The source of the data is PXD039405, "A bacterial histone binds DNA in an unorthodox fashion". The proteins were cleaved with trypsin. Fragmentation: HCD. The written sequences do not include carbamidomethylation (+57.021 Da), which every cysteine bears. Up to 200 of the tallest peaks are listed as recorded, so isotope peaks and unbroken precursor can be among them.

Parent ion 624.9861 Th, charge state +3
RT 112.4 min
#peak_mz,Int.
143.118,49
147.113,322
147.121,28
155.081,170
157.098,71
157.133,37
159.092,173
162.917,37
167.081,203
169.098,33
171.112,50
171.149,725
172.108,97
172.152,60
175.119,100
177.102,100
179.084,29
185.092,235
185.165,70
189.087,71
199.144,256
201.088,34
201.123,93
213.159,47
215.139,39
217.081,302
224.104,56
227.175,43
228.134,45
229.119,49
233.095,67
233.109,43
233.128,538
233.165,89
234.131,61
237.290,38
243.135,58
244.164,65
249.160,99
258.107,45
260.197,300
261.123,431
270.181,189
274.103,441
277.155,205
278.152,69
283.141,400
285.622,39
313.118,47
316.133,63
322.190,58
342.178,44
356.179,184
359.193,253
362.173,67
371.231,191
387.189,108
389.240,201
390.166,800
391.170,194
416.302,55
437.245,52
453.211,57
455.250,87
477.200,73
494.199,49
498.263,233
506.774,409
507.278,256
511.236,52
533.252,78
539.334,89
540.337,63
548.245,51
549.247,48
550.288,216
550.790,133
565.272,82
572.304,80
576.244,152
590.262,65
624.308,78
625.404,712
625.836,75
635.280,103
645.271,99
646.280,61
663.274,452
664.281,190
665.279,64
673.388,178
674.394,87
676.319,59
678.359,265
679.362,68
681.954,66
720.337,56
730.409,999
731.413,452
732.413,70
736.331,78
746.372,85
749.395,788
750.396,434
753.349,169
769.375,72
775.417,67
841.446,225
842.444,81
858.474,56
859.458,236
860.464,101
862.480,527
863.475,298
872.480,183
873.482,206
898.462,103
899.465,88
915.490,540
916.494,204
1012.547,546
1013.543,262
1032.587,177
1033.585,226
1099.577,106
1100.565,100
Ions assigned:
ion	m/z
y7	730.41
internal-PYE	390.17
a2	171.15
y10	1012.55
y9	915.49
y7 M+1	731.41
internal-PYEWS	663.27
y10++	506.77
internal-PGQ	283.14
y1	147.11
y2	260.20
y10 M+1	1013.54
y10++ M+1	507.28
b2	199.14
y10-NH3++	498.26
y8-NH3	841.45
y11++	550.29
y9 M+1	916.49
y3	389.24
internal-PYE M+1	391.17
y3-H2O	371.23
internal-PYEWS M+1	664.28
y6	673.39
immonium W	159.09
internal-PYEW	576.24
y11++ M+1	550.79
y11	1099.58
y9-NH3	898.46
y9-NH3 M+1	899.47
y6 M+1	674.39
y8-NH3 M+1	842.44
y7 M+2	732.41
internal-PYEWS M+2	665.28
a2 M+1	172.15
y8	858.47
internal-GGNI	342.18
Peptide call: VVPYEWSPGQGGNIEIK, 0.99
Backbone bonds with an ion: 10 of 16
From protein: Thiol:disulfide interchange protein (B9G79_03125, A0A1Z3ND41)
Residues: 91-107
Observed mass: 1871.936 Da
Residues whose order the peaks leave open: P3-W6, G12-I14